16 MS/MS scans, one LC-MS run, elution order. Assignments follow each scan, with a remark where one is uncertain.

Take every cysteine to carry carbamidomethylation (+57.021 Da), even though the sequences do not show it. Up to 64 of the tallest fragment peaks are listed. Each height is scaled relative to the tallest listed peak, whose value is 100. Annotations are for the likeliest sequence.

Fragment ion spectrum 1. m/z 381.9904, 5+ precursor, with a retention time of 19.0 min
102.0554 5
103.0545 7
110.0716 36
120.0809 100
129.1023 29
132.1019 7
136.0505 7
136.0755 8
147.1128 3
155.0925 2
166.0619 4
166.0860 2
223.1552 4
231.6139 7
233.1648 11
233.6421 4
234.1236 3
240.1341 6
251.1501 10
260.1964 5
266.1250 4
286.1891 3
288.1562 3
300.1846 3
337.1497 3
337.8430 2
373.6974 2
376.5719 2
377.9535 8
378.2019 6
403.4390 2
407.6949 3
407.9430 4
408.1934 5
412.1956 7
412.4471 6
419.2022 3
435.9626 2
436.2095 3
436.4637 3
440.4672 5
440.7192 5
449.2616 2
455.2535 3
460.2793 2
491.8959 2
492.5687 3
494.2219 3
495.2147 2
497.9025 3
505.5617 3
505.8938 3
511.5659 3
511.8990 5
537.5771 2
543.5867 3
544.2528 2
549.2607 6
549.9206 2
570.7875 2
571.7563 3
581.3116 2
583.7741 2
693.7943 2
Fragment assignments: no ion series assigned
Shortlist: unassigned

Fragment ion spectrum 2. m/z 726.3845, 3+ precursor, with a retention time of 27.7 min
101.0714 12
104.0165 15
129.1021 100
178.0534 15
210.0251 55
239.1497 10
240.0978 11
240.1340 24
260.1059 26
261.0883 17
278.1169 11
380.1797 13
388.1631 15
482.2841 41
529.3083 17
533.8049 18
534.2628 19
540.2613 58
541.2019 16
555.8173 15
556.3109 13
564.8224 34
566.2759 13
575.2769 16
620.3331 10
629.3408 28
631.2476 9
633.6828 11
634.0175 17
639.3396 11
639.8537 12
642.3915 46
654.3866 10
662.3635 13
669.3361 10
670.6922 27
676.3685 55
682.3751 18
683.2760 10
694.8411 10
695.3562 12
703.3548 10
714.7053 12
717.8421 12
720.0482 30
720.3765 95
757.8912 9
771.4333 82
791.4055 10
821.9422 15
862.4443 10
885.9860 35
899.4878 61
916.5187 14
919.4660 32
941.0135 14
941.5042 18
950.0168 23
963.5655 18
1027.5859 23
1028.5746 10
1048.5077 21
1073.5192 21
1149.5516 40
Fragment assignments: no ion series assigned
Shortlist: unassigned

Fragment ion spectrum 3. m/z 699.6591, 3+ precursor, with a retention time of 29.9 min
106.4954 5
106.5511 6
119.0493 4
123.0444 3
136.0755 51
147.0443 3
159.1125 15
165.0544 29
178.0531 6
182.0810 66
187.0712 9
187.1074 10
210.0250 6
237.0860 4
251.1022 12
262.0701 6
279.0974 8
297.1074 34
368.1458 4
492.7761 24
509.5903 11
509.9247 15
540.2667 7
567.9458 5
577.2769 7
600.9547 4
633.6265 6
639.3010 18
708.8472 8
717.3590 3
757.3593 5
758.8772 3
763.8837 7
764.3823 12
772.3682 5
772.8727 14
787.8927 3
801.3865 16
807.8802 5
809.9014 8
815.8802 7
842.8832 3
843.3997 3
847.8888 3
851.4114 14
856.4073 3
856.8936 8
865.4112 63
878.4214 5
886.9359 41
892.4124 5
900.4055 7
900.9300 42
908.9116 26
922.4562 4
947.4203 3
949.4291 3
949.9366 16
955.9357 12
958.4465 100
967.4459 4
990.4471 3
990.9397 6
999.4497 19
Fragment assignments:
958.4465: b16^2
182.0810: y1
865.4112: b14^2
136.0755: imm. Y
900.9300: b15^2
297.1074: y2
999.4497: y16^2
801.3865: b13^2
949.9366: b16-17^2
159.1125: a2
772.8727: b12^2
955.9357: y15^2
187.1074: b2
187.0712: AD internal
856.8936: b14-17^2
708.8472: b11^2
279.0974: y2-18
990.9397: y16-17^2
892.4124: b15-17^2
368.1458: y3
949.4291: b16-18^2
847.8888: y13^2
990.4471: y16-18^2
947.4203: y15-17^2
856.4073: b14-18^2
Shortlist: {"VSSEERKERWEQGQADY": "99%"}
Elemental formula: C88H133N27O33 | Precursor mass error: -0.2 ppm | Share of listed intensity explained: 60% | Organism: Homo sapiens | Order not shown by the fragments: S3-E4, E5-E11

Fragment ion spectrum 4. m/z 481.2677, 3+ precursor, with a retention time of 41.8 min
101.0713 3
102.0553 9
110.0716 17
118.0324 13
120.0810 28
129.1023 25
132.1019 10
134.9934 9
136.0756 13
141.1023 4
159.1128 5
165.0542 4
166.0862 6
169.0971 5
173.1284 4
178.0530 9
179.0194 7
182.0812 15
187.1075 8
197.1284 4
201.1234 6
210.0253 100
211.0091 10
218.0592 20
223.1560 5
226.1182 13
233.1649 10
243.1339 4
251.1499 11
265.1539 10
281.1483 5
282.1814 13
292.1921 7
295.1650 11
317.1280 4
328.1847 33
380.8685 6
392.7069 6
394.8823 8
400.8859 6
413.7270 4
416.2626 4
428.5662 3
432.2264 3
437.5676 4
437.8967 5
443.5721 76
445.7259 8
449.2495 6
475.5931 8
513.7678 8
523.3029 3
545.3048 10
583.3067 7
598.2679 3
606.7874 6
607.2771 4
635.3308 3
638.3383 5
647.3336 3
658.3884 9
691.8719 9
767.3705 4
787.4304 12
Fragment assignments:
328.1847: b5^2
787.4304: y6
545.3048: y4
132.1019: y1
102.0553: imm. E
658.3884: y5
513.7678: b8^2
475.5931: p-17^3
583.3067: b9-17^2
392.7069: b6^2
449.2495: b7^2
638.3383: b5-17
243.1339: y2-17
416.2626: y3
647.3336: b10-17^2
101.0713: imm. Q
Shortlist: {"RRINDEIERQL": "90%"}
Elemental formula: C59H104N22O20 | Precursor mass error: +1.1 ppm | Share of listed intensity explained: 20% | Order not shown by the fragments: R1-D5, R9-Q10

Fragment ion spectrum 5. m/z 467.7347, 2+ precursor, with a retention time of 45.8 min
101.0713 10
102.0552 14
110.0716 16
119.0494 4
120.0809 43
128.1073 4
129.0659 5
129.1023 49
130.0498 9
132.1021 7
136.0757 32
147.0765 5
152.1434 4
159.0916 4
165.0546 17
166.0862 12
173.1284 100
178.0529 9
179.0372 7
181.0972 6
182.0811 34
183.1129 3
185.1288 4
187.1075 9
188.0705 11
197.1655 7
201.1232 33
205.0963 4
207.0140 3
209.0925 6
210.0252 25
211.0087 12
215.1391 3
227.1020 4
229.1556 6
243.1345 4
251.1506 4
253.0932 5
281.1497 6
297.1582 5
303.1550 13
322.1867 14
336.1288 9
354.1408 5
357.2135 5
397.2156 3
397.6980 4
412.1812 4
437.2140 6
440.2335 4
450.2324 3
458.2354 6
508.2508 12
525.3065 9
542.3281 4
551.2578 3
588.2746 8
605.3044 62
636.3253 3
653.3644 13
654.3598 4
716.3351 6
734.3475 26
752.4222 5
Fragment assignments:
173.1284: a2
605.3044: y5
120.0809: imm. F
201.1232: b2
734.3475: y6
102.0552: imm. E
322.1867: y2
303.1550: y5^2
508.2508: y4
166.0862: y1
588.2746: y5-17
716.3351: y6-18
209.0925: EP-18 internal
437.2140: y3
243.1345: IE internal
227.1020: EP internal
215.1391: IE-28 internal
183.1129: b2-18
Shortlist: {"SIEPADRF": "98%"}
Elemental formula: C41H63N11O14 | Precursor mass error: -0.8 ppm | Share of listed intensity explained: 47% | Organism: Homo sapiens | Order not shown by the fragments: S1-I2

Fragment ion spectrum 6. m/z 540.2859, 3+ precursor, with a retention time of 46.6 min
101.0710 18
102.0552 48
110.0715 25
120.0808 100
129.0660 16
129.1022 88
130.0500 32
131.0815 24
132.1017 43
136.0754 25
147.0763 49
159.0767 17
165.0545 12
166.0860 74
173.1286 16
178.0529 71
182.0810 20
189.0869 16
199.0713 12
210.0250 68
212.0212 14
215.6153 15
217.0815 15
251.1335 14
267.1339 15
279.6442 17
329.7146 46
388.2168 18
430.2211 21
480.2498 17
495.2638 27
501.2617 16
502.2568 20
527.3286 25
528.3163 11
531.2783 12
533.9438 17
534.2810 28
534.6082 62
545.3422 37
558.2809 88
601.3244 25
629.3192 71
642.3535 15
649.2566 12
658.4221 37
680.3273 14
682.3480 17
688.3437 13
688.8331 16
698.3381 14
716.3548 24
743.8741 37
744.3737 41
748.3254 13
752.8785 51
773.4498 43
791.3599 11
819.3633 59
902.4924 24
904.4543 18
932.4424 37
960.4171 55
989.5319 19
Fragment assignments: no ion series assigned
Shortlist: unassigned

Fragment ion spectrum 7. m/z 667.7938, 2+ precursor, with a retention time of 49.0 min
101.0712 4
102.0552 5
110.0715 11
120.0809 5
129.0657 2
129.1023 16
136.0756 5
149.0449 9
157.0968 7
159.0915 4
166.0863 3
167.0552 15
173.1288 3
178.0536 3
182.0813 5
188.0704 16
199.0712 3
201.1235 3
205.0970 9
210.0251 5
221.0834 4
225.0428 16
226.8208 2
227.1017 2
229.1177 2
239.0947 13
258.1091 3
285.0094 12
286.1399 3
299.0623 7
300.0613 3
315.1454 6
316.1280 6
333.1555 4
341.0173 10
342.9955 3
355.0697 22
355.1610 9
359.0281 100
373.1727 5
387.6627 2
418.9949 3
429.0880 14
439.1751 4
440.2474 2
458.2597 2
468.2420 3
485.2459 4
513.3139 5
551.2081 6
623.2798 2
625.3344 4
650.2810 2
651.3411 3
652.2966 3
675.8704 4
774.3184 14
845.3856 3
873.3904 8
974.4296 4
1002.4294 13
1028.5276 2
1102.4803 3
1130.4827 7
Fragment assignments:
774.3184: b7
1002.4294: b9
205.0970: y1
873.3904: b8
1130.4827: b10
316.1280: y2-17
315.1454: y2-18
102.0552: imm. E
159.0915: imm. W
101.0712: imm. Q
333.1555: y2
974.4296: a9
485.2459: b5
387.6627: b7^2
Shortlist: {"ARAADCEVEQW": "95%"}
Elemental formula: C55H83N17O20S | Precursor mass error: +0.7 ppm | Share of listed intensity explained: 19% | Organism: Homo sapiens | Order not shown by the fragments: A1-D5, C6-E7

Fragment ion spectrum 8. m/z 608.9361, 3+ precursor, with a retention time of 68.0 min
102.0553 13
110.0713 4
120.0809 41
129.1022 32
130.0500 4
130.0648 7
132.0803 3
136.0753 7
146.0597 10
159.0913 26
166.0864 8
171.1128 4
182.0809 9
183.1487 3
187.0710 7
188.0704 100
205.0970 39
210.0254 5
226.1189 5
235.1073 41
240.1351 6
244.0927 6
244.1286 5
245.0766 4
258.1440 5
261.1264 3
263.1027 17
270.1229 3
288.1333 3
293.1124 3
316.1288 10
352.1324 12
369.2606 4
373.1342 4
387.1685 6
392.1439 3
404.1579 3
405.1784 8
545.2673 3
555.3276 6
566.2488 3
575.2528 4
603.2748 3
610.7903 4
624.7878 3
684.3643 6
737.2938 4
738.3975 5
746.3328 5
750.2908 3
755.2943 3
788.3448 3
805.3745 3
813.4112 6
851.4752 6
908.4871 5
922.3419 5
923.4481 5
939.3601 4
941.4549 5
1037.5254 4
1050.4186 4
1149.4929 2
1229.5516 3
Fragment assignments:
120.0809: imm. F
235.1073: a2
205.0970: y1
159.0913: imm. W
263.1027: b2
102.0553: imm. E
316.1288: y2-18
244.0927: AGD internal
746.3328: b14^2
922.3419: b8
575.2528: b10^2
1050.4186: b9
373.1342: AGDE internal
624.7878: b11^2
566.2488: b10-18^2
750.2908: b6
392.1439: b3
404.1579: b7^2
1149.4929: b10
Shortlist: {"DFEDKDGDKVVAGDEW": "99%"}
Elemental formula: C79H113N19O31 | Precursor mass error: +0.8 ppm | Share of listed intensity explained: 40% | Organism: Homo sapiens | Order not shown by the fragments: D1-F2, D4-D6, A12-D14

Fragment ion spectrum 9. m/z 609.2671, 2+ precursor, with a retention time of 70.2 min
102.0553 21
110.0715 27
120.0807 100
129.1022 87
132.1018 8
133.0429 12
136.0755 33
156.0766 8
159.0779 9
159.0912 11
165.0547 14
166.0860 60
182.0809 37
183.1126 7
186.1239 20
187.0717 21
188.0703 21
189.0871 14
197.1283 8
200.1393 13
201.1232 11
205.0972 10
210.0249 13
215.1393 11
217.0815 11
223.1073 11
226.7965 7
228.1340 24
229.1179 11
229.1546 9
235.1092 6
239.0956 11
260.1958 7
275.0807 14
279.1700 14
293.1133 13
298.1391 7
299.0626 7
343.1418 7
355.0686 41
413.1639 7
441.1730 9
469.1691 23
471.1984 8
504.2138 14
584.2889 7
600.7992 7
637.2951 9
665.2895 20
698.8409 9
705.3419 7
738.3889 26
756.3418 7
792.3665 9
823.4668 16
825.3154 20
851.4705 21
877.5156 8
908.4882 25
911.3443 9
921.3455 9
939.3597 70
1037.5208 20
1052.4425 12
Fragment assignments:
120.0807: imm. F
939.3597: b8
166.0860: y1
110.0715: imm. H
469.1691: b4
102.0553: imm. E
665.2895: b6
825.3154: b7
189.0871: a2
279.1700: y2
133.0429: imm. C(cam)
1052.4425: b9
217.0815: b2
441.1730: a4
921.3455: b8-18
637.2951: a6
471.1984: PVCN internal
413.1639: b7^2
584.2889: PVCNL internal
Shortlist: {"SEDHPVCNLF": "95%"}
Elemental formula: C52H76N14O18S | Precursor mass error: +1.1 ppm | Share of listed intensity explained: 40% | Organism: Homo sapiens | Order not shown by the fragments: S1-E2, D3-H4, P5-V6

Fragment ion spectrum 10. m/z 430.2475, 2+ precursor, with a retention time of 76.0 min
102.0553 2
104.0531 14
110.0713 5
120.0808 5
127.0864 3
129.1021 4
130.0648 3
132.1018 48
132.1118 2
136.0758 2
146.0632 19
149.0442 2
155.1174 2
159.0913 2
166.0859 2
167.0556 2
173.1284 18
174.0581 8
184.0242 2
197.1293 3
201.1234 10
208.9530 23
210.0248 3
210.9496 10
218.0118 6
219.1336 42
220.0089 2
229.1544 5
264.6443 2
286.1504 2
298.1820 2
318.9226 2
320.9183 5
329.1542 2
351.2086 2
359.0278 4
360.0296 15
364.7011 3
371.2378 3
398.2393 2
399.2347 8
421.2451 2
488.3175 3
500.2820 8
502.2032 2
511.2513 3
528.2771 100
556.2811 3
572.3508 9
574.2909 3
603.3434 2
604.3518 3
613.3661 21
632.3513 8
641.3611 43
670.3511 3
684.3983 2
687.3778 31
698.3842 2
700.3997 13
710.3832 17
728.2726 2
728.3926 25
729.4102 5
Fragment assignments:
528.2771: b4
132.1018: y1
641.3611: b5
219.1336: y2
728.3926: b6
613.3661: a5
710.3832: b6-18
700.3997: a6
201.1234: y2-18
500.2820: a4
399.2347: b3
364.7011: b6^2
511.2513: b4-17
371.2378: a3
421.2451: p-18^2
102.0553: imm. E
264.6443: b4^2
286.1504: b2
Shortlist: {"RELEISL": "80%"}

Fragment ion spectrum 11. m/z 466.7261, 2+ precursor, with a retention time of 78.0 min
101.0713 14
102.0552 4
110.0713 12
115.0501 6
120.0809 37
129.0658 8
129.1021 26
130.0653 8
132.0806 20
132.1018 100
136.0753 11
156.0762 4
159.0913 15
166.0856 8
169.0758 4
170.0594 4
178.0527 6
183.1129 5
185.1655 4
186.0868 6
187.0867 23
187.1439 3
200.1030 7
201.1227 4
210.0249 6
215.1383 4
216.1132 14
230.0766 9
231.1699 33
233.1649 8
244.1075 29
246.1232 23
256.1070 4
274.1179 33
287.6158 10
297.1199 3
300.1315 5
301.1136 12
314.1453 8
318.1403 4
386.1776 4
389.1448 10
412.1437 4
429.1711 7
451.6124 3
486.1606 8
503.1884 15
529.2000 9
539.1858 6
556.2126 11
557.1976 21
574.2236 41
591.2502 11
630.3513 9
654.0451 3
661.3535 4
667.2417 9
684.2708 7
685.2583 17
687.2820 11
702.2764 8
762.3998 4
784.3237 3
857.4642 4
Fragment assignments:
132.1018: y1
574.2236: b5
274.1179: b2
231.1699: y2
246.1232: a2
557.1976: b5-17
685.2583: b6-17
503.1884: b4
159.0913: imm. W
101.0713: imm. Q
301.1136: DNA internal
556.2126: b5-18
389.1448: b3
230.0766: DN internal
486.1606: b4-17
314.1453: NAQ internal
702.2764: b6
429.1711: DNAQ internal
684.2708: b6-18
200.1030: AQ internal
186.0868: NA internal
256.1070: b2-18
784.3237: b7-17
Shortlist: {"SWDNAQVL": "70%", "SWDNAQVI": "25%"}

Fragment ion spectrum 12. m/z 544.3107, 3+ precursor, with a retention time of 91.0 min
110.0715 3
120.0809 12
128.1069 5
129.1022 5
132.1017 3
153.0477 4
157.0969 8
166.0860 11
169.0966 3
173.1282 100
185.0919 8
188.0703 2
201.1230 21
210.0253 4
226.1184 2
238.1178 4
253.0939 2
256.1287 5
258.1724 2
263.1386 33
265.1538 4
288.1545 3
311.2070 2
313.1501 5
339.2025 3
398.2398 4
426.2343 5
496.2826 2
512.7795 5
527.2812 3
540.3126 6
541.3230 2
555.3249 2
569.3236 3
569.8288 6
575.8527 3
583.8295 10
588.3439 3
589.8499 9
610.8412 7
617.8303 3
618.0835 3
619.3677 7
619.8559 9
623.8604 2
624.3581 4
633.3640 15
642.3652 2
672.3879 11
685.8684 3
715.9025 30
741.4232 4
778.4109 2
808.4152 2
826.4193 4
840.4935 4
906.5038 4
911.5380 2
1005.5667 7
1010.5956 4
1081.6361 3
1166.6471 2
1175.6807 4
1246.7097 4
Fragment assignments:
173.1282: a2
715.9025: y13^2
201.1230: b2
120.0809: imm. F
166.0860: y1
672.3879: y12^2
157.0969: SP-28 internal
185.0919: SP internal
1005.5667: y8
313.1501: SPAG internal
256.1287: SPA internal
238.1178: SPA-18 internal
1246.7097: y11
906.5038: y7
1175.6807: y10
265.1538: y2
288.1545: b3
588.3439: y10^2
339.2025: PAGI internal
169.0966: PA internal
226.1184: PAG internal
778.4109: y6
623.8604: y11^2
Shortlist: {"SISPAGIVKRDELVF": "99%"}
Elemental formula: C74H123N19O22 | Precursor mass error: +0.8 ppm | Share of listed intensity explained: 56% | Organism: Homo sapiens | Order not shown by the fragments: S1-I2, G6-I7, R10-L13

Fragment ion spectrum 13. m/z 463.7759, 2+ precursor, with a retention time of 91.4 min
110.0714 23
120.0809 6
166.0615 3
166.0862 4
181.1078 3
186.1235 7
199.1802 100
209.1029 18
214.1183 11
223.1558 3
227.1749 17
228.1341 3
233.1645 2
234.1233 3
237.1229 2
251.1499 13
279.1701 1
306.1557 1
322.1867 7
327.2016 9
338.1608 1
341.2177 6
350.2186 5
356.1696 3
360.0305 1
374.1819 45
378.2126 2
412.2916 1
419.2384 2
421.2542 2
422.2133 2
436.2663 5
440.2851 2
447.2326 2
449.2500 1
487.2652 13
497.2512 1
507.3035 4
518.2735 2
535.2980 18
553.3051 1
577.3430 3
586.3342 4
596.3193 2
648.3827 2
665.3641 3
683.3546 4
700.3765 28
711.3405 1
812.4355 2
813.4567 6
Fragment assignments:
199.1802: a2
374.1819: y3
700.3765: y6
110.0714: imm. H
209.1029: HA internal
227.1749: b2
487.2652: y4
251.1499: IH internal
214.1183: NV internal
327.2016: INV internal
186.1235: NV-28 internal
322.1867: IHA internal
120.0809: imm. F
341.2177: b3
813.4567: y7
350.2186: VIH internal
586.3342: y5
166.0862: y1
683.3546: y6-17
356.1696: y3-18
228.1341: IN internal
223.1558: IH-28 internal
181.1078: HA-28 internal
421.2542: VIHA internal
237.1229: y2
440.2851: b4
412.2916: a4
Shortlist: {"LINVIHAF": "98%"}
Elemental formula: C45H71N11O10 | Precursor mass error: -1.4 ppm | Share of listed intensity explained: 83% | Organism: Homo sapiens | Order not shown by the fragments: none

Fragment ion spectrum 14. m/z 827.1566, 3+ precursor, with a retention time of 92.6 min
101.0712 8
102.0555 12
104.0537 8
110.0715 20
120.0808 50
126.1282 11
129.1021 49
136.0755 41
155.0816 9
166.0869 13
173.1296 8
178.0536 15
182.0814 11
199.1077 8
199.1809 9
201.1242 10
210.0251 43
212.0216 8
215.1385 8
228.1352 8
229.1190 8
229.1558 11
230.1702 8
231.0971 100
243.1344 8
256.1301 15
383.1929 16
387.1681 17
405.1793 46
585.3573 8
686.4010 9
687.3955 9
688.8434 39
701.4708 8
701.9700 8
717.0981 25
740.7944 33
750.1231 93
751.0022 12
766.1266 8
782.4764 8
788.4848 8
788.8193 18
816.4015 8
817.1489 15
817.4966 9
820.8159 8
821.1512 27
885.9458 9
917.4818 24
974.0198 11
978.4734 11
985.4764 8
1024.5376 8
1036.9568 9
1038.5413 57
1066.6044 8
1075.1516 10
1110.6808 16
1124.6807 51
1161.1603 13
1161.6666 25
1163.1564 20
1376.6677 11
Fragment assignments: no ion series assigned
Shortlist: unassigned

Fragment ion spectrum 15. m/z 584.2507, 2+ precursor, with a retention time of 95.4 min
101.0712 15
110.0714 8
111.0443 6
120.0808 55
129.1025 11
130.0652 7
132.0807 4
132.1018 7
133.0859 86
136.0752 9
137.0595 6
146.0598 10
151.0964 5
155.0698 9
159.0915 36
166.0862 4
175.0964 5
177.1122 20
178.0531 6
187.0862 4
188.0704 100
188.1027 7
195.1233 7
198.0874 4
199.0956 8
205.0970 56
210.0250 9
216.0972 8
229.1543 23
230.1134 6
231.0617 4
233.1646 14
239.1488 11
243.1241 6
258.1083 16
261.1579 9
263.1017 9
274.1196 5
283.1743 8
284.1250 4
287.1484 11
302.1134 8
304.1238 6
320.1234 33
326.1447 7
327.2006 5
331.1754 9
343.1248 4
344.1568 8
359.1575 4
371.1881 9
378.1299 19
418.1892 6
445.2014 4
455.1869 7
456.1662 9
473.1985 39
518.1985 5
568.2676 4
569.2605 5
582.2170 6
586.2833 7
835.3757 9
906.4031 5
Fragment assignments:
205.0970: y1
120.0808: imm. F
473.1985: b4
159.0915: imm. W
320.1234: y2
378.1299: FDD internal
101.0712: imm. Q
456.1662: b4-17
344.1568: b3
302.1134: y2-18
216.0972: b2
188.1027: a2
586.2833: b5
455.1869: b4-18
326.1447: b3-18
582.2170: y4
569.2605: b5-17
568.2676: b5-18
359.1575: TQE internal
198.0874: b2-18
445.2014: a4
187.0862: y1-18
Shortlist: {"NTQEIFDDW": "95%"}
Elemental formula: C52H70N12O19 | Precursor mass error: -1.0 ppm | Share of listed intensity explained: 40% | Organism: Homo sapiens | Order not shown by the fragments: N1-T2, F6-D7

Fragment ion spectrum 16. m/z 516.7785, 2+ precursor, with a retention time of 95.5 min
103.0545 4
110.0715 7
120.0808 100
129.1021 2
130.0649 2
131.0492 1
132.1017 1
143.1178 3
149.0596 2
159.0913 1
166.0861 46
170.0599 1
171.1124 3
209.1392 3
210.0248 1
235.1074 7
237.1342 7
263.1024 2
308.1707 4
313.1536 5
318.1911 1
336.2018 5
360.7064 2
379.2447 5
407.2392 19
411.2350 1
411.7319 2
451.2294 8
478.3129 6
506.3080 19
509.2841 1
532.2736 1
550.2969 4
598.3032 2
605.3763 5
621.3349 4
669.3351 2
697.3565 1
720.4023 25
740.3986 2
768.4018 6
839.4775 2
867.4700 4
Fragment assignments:
120.0808: imm. F
166.0861: y1
720.4023: b7
407.2392: b4
506.3080: b5
451.2294: HVVD internal
237.1342: VH internal
110.0715: imm. H
235.1074: DF-28 internal
478.3129: a5
336.2018: VHV internal
605.3763: b6
313.1536: y2
379.2447: a4
867.4700: b8
308.1707: AVH internal
143.1178: a2
171.1124: b2
209.1392: VH-28 internal
263.1024: DF internal
839.4775: a8
360.7064: b7^2
Shortlist: {"VAVHVVDFF": "95%"}
Elemental formula: C51H73N11O12 | Precursor mass error: -1.5 ppm | Share of listed intensity explained: 87% | Order not shown by the fragments: V1-A2, V3-H4

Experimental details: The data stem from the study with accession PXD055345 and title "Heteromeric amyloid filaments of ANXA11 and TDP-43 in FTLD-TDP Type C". In terms of species, the sample is from Homo sapiens. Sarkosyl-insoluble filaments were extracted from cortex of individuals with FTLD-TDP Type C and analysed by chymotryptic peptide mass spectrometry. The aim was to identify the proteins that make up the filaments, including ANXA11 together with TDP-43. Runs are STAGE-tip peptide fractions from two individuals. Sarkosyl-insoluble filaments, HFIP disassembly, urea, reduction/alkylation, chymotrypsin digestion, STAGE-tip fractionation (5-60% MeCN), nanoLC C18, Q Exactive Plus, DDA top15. Experimental condition: material: prefrontal cortex, sarkosyl-insoluble filament extract; clinical group: FTLD-TDP type C; extract: sarkosyl-insoluble, chymotrypsin digest; fraction: 1. The digest was prepared with chymotrypsin. The spectra come from Q Exactive Plus, and fragmentation was by HCD.